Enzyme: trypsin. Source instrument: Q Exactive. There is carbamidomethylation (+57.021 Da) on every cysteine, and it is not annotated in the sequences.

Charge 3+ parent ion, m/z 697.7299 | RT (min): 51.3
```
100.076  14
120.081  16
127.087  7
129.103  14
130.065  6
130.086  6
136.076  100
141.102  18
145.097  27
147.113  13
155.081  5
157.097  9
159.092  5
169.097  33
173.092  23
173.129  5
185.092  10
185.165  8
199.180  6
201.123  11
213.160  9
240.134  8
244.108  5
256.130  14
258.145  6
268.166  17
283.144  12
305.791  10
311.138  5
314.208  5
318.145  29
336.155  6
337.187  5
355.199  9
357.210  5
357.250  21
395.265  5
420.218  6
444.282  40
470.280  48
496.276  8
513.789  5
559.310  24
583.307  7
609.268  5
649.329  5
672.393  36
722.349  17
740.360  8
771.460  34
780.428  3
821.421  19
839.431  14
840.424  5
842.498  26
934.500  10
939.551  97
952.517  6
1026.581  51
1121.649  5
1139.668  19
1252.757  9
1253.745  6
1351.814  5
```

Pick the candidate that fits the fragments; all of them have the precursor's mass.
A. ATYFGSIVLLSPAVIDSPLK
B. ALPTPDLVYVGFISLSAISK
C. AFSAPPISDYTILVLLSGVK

Answer: A, ATYFGSIVLLSPAVIDSPLK.

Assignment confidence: almost certain
Marked peaks: 147.11 y1 | 357.25 y3 | 444.28 y4 | 559.31 y5 | 672.39 y6 | 771.46 y7 | 842.50 y8 | 939.55 y9 | 470.28 y9²⁺ | 1026.58 y10 | 1139.67 y11 | 1252.76 y12 | 1351.81 y13 | 173.09 b2 | 336.16 b3 | 740.36 b7 | 839.43 b8 | 952.52 b9 | 129.10 y1-H2O | 130.09 y1-NH3 | 1121.65 y11-H2O | 155.08 b2-H2O | 318.15 b3-H2O | 609.27 b6-H2O | 722.35 b7-H2O | 821.42 b8-H2O | 934.50 b9-H2O | 145.10 a2 | 141.10 PA-CO internal | 157.10 SP-CO internal | 169.10 PA internal | 173.13 SI-CO internal | 185.09 SP internal | 185.17 IV-CO internal | 201.12 SI internal | 213.16 IV internal | 240.13 GSI-H2O internal | 256.13 SPA internal | 258.15 GSI internal | 268.17 PAV internal | 283.14 YF-CO internal | 311.14 YF internal | 314.21 LLS internal | 355.20 SPAV internal | 496.28 PAVID internal | 583.31 PAVIDS internal | 120.08 immonium F | 136.08 immonium Y